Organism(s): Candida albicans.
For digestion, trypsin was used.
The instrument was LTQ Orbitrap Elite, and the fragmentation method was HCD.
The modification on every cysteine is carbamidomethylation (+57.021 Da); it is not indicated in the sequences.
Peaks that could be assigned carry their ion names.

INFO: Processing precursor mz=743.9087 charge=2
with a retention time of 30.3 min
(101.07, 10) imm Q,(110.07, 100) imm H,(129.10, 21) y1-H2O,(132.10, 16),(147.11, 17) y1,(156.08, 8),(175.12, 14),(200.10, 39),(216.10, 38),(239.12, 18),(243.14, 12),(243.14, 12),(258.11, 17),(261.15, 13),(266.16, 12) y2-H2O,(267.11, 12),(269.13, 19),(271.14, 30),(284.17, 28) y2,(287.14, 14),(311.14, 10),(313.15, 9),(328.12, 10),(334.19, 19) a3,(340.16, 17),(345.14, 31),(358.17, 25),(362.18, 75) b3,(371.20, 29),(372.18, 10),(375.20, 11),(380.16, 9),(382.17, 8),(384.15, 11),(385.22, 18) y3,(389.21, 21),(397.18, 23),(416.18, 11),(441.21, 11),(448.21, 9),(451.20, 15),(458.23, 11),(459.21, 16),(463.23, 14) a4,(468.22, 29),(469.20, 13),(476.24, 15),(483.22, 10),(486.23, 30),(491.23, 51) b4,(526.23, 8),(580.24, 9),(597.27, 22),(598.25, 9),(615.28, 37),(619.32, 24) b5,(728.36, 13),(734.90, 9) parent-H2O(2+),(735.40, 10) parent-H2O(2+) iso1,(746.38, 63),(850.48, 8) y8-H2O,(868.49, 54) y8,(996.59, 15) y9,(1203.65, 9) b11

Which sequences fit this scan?
1. [-17.0265]-QLHEKPSVTVTHK (99%)

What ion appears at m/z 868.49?
The signal at m/z 868.49 corresponds to y8, namely the last 8 residues (PSVTVTHK), charge 1+.

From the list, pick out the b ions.
b3, b4, b5 and b11.

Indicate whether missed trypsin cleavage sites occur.
No, none.

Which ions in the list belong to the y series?
y1, y2, y3, y8 and y9.